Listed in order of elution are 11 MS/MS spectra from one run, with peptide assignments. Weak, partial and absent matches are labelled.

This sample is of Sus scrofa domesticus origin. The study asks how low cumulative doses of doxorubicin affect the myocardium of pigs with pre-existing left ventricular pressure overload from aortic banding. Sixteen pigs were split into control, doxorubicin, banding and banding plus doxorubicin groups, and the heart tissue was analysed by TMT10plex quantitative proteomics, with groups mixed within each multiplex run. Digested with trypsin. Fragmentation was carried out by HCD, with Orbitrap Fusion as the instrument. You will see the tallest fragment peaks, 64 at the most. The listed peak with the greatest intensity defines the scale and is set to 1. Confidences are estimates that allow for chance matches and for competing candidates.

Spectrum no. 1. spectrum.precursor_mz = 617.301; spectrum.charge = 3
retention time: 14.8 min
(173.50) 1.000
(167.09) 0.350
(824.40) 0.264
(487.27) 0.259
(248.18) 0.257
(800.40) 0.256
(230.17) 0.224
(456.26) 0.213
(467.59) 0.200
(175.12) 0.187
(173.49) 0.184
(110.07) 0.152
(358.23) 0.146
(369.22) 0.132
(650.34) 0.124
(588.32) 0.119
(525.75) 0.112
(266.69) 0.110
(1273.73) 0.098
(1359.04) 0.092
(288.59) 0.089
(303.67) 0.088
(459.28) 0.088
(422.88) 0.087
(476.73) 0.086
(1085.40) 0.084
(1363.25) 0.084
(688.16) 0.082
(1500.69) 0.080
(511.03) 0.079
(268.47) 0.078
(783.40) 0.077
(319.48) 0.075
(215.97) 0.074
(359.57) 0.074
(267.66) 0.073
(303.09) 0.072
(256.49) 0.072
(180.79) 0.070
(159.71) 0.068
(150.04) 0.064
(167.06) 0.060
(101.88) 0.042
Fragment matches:
y7	824.40
b3	487.27
b6	800.40
whole tag	230.17
y4	456.26
y1	175.12
immonium H	110.07
b2	358.23
y3	369.22
y5	650.34
y9 2+	525.75
a3	459.28
Interpretation: [+229.1629]-GAEEPSPESSH[+57.0215]SPPR
Reliability: 90%
Formula: C74[13C]4H121N22[15N]O29 | Theoretical neutral mass: 1848.8805 Da | Intensity explained: 35% | Bonds covered: 8 of 14 | Residues the ladder does not order: G1-A2, E4-S6, P7-E8

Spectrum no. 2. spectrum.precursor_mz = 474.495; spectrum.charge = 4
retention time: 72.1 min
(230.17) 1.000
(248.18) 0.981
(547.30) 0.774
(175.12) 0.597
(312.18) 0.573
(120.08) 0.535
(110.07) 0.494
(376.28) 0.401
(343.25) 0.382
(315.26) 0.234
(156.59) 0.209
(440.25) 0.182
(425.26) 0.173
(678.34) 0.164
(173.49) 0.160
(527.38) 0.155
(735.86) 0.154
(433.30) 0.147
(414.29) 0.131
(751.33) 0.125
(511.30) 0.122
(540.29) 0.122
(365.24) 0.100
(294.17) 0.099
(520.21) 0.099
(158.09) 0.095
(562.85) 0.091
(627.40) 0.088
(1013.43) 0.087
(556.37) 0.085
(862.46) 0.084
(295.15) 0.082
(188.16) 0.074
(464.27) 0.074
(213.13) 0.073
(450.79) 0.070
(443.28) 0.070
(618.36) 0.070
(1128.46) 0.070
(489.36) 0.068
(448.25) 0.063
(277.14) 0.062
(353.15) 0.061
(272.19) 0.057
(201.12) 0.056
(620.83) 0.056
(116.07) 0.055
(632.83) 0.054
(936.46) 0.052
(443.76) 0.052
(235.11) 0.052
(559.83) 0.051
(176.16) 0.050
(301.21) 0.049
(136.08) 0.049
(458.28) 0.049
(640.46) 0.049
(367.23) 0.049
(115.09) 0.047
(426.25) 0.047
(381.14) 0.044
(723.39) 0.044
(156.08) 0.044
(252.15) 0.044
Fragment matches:
whole tag	230.17
b8 2+	547.30
y1	175.12
y2	312.18
immonium F	120.08
immonium H	110.07
b1	343.25
a1	315.26
y2 2+	156.59
b6 2+	440.25
y3	425.26
b10 2+	678.34
b11 2+	735.86
y4	540.29
y2-H2O	294.17
y1-NH3	158.09
b6-NH3	862.46
y2-NH3	295.15
y3 2+	213.13
b9 2+	620.83
internal PD[-18.0106]GE	381.14
b5	723.39
Interpretation: [+229.1629]-IPD[-18.0106]GERVDFDDIHR
Reliability: 55%
Alternatives: [+229.1629]-IPDGE[-18.0106]RVDFDDIHR (confidence 30%); another sequence or form (confidence 15%)
Protein: Troponin T, cardiac muscle (Tnnt2, H8WGD3) | Position in protein: 89-102 | Organism: Sus scrofa

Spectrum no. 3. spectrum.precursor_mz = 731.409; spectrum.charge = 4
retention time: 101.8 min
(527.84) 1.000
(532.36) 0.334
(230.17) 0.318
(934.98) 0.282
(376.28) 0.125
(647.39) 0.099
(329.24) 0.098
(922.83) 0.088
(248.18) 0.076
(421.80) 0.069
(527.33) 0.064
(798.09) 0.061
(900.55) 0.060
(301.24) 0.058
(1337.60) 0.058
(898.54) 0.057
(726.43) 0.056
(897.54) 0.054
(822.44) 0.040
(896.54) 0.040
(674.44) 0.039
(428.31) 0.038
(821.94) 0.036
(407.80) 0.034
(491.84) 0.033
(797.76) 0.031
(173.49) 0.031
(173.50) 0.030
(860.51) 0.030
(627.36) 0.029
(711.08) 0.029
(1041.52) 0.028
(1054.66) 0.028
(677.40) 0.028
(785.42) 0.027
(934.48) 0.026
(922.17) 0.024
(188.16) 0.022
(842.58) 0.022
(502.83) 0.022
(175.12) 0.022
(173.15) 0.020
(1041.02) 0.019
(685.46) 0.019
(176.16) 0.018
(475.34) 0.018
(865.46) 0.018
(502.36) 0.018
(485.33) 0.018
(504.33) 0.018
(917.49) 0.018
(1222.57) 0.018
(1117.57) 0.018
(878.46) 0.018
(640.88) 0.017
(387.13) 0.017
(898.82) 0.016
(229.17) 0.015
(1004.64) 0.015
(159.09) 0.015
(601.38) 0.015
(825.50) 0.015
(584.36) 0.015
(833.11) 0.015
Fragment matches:
b6 2+	527.84
y3	532.36
whole tag	230.17
y11 2+	934.98
y1	376.28
y4	647.39
b1	329.24
b4 2+	421.80
b14 3+ isotope	798.09
a1	301.24
internal WYK[+229.1629]N[+0.9840]	822.44
b2	428.31
y9 2+	821.94
b14 3+	797.76
internal GK[+229.1629]PD	627.36
y13 2+ isotope	1041.52
b6	1054.66
y7 2+	677.40
b10 2+	785.42
b4	842.58
y5 2+	502.83
y13 2+	1041.02
y2	475.34
y16 3+	865.46
b3	485.33
b11 2+	878.46
b8 2+	640.88
internal PEC[+57.0215]	387.13
y5	1004.64
immonium W	159.09
y6 2+	584.36
Interpretation: [+229.1629]-VVGK[+229.1629]PDPEC[+57.0215]EWYK[+229.1629]N[+0.9840]GVK[+229.1629]
Reliability: 99%
Formula: C122[13C]16H216N26[15N]4O36S | Theoretical neutral mass: 2921.6132 Da | Intensity explained: 73% | Bonds covered: 13 of 16 | Residues the ladder does not order: P5-D6, P7-E8, C9-E10

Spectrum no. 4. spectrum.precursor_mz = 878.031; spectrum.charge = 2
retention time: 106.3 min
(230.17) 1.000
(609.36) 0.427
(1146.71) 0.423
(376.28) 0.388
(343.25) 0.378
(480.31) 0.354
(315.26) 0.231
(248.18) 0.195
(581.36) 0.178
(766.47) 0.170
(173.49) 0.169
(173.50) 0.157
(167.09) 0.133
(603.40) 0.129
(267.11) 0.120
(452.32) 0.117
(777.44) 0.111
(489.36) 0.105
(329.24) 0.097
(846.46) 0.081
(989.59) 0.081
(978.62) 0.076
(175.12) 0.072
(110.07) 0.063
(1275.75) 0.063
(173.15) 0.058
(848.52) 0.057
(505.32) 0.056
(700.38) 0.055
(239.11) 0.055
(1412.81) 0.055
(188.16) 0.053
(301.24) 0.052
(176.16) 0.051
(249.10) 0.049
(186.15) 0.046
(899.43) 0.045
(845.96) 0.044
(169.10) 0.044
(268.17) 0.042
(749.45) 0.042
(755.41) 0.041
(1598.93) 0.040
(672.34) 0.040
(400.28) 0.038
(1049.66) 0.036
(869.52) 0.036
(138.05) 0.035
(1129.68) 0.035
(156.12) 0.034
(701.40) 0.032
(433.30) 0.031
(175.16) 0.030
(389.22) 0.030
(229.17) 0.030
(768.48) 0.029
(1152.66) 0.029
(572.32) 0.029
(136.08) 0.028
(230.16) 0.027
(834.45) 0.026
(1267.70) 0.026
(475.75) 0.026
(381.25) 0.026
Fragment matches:
whole tag	230.17
b3	609.36
y8	1146.71
y1	376.28
b1	343.25
b2	480.31
a1	315.26
a3	581.36
y4	766.47
y3	603.40
internal HE	267.11
a2	452.32
b5	777.44
y2	489.36
b7	989.59
y6	978.62
immonium H	110.07
y9	1275.75
internal HE-CO	239.11
y10	1412.81
internal HE-H2O	249.10
internal PA	169.10
internal PAV	268.17
a5	749.45
y7	1049.66
p-NH3 2+	869.52
y8-NH3	1129.68
b5 2+	389.22
b8	1152.66
immonium Y	136.08
internal PAVL	381.25
Interpretation: [+229.1629]-LHEPAVLYNLK[+229.1629]
Reliability: 99%
Formula: C77[13C]8H137N17[15N]2O20 | Theoretical neutral mass: 1754.0496 Da | Intensity explained: 72% | Bonds covered: 9 of 10 | Peptide ends: one end was not made by the enzyme | Residues the ladder does not order: V6-L7

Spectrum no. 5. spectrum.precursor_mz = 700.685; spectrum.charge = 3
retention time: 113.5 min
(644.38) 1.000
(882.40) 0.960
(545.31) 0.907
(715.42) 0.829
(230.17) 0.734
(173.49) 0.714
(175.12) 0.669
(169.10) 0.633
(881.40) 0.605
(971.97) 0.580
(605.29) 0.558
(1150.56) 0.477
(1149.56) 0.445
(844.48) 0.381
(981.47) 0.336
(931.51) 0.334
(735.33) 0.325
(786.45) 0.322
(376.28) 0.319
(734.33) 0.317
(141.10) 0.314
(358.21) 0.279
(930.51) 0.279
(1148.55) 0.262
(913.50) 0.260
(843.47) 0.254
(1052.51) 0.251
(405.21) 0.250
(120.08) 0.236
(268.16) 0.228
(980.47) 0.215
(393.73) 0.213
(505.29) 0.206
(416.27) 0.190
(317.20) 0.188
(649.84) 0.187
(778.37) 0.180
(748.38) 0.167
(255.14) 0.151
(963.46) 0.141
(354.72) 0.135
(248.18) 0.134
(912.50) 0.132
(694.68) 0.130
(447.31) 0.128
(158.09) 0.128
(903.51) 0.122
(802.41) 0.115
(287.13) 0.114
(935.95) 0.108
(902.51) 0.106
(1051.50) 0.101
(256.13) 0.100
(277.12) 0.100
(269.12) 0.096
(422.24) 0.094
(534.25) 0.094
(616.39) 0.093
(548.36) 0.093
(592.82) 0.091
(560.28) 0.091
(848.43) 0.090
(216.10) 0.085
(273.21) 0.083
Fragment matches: nothing assigned
Interpretation: none found

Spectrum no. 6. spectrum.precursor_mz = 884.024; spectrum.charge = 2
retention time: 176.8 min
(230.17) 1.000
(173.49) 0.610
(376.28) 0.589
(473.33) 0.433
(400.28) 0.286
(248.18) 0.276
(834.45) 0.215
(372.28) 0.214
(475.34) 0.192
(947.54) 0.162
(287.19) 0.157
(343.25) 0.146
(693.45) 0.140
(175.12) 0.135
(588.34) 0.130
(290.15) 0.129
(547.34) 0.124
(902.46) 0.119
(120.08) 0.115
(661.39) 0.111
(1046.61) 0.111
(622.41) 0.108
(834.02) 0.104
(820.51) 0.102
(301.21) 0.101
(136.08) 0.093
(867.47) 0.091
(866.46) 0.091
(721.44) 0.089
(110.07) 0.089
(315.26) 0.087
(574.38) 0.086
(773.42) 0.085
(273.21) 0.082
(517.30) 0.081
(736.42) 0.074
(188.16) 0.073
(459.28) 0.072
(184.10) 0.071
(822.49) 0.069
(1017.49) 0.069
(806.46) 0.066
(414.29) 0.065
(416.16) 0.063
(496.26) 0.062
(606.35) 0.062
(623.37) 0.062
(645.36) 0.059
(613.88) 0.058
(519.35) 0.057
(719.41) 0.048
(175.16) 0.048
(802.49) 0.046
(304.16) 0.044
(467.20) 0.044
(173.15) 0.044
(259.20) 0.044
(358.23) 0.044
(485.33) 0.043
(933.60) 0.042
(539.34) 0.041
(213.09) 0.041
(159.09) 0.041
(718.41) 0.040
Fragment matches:
whole tag	230.17
y1	376.28
y2	473.33
b5	834.45
b6	947.54
b4-H2O	588.34
immonium F	120.08
b7	1046.61
y5	820.51
b1	301.21
y4	721.44
y3	574.38
a1	273.21
b3	459.28
a5	806.46
b4	606.35
b2	358.23
y6	933.60
Interpretation: [+229.1629]-AGTFK[+100.0160]IVFTPK[+229.1629]
Reliability: 90%
Formula: C79[13C]8H137N15[15N]2O21 | Theoretical neutral mass: 1766.0384 Da | Intensity explained: 42% | Bonds covered: 10 of 10 | Residues the ladder does not order: none

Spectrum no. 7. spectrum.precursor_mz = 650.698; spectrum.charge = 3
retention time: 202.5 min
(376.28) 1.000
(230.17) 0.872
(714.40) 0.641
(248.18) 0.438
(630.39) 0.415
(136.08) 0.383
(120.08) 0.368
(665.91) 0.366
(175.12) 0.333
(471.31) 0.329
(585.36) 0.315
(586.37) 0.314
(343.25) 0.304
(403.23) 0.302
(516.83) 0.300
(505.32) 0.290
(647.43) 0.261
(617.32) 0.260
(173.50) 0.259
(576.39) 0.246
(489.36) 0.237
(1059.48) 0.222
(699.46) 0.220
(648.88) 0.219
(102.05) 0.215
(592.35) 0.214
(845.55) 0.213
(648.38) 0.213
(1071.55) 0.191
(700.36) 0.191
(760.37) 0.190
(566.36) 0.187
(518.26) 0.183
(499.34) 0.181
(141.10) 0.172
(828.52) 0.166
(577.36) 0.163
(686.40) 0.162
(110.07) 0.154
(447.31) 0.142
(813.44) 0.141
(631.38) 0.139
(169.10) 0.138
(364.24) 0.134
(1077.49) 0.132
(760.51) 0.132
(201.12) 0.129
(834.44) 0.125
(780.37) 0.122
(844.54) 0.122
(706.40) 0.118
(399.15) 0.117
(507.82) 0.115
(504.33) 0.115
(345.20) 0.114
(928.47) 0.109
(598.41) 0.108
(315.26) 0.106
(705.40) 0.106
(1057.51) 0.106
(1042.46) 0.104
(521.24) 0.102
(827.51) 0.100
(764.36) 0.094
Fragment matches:
y1	376.28
whole tag	230.17
y4	647.43
y3	576.39
y2	489.36
b8-H2O	1059.48
immonium E	102.05
b5	760.37
b8	1077.49
y5	760.51
b1	345.20
Interpretation: [+229.1629]-N[+0.9840]VNSDTESILASLK[+229.1629]
Reliability: 95%
Formula: C78[13C]8H146N18[15N]2O30 | Theoretical neutral mass: 1949.0723 Da | Intensity explained: 25% | Bonds covered: 8 of 13 | Residues the ladder does not order: V2-D5, T6-S8

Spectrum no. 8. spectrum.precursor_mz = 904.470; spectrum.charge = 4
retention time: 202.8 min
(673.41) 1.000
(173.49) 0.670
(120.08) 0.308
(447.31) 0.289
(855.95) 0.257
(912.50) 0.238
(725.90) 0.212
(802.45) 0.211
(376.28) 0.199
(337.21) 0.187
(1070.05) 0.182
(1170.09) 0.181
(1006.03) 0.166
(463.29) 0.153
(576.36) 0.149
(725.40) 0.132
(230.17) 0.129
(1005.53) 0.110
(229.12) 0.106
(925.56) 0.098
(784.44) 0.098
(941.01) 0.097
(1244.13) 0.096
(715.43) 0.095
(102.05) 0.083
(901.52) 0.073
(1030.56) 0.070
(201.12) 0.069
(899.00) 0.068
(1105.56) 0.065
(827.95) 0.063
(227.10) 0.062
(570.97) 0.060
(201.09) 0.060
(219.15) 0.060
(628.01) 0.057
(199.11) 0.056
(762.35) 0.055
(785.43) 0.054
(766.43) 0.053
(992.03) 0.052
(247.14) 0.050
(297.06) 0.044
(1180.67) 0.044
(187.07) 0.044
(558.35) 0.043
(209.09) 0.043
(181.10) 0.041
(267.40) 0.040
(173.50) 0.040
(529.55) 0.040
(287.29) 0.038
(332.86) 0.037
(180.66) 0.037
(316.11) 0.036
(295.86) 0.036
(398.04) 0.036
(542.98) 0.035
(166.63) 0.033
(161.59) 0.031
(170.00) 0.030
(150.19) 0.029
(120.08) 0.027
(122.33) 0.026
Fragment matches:
y4	673.41
immonium F	120.08
y2	447.31
b15 2+	855.95
b16 2+	912.50
b12 2+ isotope	725.90
y5	802.45
y1	376.28
y4 2+	337.21
b19 2+	1070.05
b21 2+	1170.09
b18 2+ isotope	1006.03
b6 2+	463.29
y3	576.36
b12 2+	725.40
whole tag	230.17
b18 2+	1005.53
internal VE	229.12
b6	925.56
y5-H2O	784.44
b17 2+	941.01
b4	715.43
immonium E	102.05
y6	901.52
y7	1030.56
internal SL	201.12
b20 2+	1105.56
internal EP	227.10
internal EA	201.09
internal FV-CO	219.15
internal EP-CO	199.11
internal FV	247.14
internal GE	187.07
y3-H2O	558.35
internal EP-H2O	209.09
internal GEE	316.11
Interpretation: [+229.1629]-RSLEPLPASGPDFGGLGEEAEFVEVEPEAK[+229.1629]
Reliability: 99%
Formula: C156[13C]8H254N36[15N]2O53 | Theoretical neutral mass: 3613.8558 Da | Intensity explained: 74% | Bonds covered: 17 of 29 | Peptide ends: one end was not made by the enzyme | Residues the ladder does not order: R1-E4, P5-L6, P7-D12, F13-G15, F22-V23

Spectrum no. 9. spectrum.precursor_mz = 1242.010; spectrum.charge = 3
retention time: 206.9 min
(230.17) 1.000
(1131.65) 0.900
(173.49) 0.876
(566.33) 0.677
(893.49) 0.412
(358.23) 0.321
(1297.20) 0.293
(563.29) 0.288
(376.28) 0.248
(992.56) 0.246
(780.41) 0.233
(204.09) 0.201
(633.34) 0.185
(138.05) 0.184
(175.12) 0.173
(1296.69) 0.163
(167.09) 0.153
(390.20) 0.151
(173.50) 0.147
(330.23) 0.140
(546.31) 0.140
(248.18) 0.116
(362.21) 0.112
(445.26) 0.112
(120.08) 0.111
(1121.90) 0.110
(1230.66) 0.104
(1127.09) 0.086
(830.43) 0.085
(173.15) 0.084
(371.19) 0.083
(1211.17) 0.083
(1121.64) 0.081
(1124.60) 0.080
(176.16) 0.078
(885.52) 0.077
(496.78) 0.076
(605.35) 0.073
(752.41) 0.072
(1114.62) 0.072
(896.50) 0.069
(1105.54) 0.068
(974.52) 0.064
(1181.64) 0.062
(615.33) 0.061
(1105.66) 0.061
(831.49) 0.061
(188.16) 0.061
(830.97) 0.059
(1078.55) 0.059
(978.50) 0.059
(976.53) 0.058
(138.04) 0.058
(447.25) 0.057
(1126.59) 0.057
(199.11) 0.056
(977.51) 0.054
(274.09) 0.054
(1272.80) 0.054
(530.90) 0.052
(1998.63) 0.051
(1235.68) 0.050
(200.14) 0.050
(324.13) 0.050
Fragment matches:
whole tag	230.17
y8	1131.65
y8 2+	566.33
b6	893.49
b1	358.23
b19 2+ isotope	1297.20
y5	563.29
b7	992.56
b5	780.41
b4	633.34
y1	175.12
b19 2+	1296.69
a1	330.23
b3	546.31
b2	445.26
immonium F	120.08
b18-NH3 2+	1230.66
internal LQE	371.19
y16 2+	1124.60
a4	605.35
a5	752.41
y8-NH3	1114.62
b4-H2O	615.33
y11 2+	830.97
p-H2O 3+	1235.68
Interpretation: [+229.1629]-QSTSFLVLQEILESEEK[+229.1629]GDPNK[+229.1629]PSGFR at M+1
Reliability: 98%
Formula: C157[13C]12H271N38[15N]3O52 | Theoretical neutral mass: 3722.0135 Da | Intensity explained: 59% | Bonds covered: 12 of 26 | Residues the ladder does not order: L8-I11, L12-E16, K17-D19, P20-K22, P23-F26

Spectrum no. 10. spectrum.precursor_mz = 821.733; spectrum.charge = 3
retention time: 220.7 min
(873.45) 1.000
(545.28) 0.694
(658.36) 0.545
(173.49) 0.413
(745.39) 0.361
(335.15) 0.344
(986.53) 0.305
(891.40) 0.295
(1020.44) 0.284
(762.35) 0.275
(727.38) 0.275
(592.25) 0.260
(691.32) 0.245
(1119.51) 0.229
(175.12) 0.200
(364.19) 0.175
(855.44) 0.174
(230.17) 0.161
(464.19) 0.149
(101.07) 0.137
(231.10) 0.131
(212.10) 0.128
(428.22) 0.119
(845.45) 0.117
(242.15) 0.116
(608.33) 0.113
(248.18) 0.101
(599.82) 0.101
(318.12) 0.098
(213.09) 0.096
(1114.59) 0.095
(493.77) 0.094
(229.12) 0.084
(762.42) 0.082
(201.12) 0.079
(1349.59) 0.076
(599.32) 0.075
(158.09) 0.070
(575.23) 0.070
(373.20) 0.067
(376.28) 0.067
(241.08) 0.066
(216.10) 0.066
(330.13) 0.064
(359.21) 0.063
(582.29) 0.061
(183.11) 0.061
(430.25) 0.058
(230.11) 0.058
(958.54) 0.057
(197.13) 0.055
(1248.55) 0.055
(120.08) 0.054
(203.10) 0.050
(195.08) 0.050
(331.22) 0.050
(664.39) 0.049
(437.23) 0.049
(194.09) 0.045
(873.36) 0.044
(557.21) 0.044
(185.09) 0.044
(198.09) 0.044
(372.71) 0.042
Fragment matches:
b6	873.45
b3	545.28
b4	658.36
b5	745.39
y2	335.15
b7	986.53
y7	891.40
y8	1020.44
y6	762.35
b5-H2O	727.38
y4	592.25
y5	691.32
y9	1119.51
y1	175.12
b6-H2O	855.44
whole tag	230.17
y3	464.19
immonium Q	101.07
internal TE	231.10
internal QT-H2O	212.10
a6	845.45
internal QL	242.15
y2-NH3	318.12
internal TE-H2O	213.09
b8	1114.59
internal DL	229.12
internal LS	201.12
y11	1349.59
y1-NH3	158.09
y4-NH3	575.23
internal SQ	216.10
internal EEA	330.13
b1	359.21
internal LS-H2O	183.11
b2	430.25
internal QT	230.11
a7	958.54
y10	1248.55
internal TE-CO	203.10
a1	331.22
internal SQ-H2O	198.09
Interpretation: [+229.1629]-EADLSQLQTEVEEAVQEC[+57.0215]R
Reliability: 99%
Formula: C98[13C]4H168N27[15N]O40S | Theoretical neutral mass: 2462.1798 Da | Intensity explained: 79% | Bonds covered: 18 of 18 | Peptide ends: one end was not made by the enzyme | Residues the ladder does not order: none

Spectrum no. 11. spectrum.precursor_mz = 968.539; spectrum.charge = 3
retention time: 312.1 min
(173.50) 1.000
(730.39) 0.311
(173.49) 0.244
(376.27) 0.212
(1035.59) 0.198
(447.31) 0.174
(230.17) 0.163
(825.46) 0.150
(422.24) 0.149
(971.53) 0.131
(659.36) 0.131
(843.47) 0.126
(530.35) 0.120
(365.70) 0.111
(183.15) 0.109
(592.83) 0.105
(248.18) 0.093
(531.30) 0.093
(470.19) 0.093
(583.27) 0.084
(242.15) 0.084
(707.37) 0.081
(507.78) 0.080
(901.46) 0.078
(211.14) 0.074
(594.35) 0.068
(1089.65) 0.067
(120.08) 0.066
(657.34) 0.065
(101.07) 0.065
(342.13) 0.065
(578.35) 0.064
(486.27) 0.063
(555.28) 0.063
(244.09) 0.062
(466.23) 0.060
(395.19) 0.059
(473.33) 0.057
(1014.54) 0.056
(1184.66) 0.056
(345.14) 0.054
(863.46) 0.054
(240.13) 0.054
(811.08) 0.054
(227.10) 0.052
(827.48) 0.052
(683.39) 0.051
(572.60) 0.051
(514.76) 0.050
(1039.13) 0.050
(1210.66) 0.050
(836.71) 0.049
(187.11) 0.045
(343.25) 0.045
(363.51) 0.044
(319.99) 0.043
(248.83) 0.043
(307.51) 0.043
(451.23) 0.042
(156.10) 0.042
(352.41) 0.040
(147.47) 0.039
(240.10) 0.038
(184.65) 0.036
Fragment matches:
y11	1035.59
whole tag	230.17
y9	825.46
b7	901.46
immonium F	120.08
b5	657.34
y5-NH3	486.27
b8	1014.54
b10	1184.66
Interpretation: [+229.1629]-GPDSAPFLLGLLTN[+0.9840]ELPLPGPASAVAR
Reliability: 60%
Alternatives: another sequence or form (confidence 40%)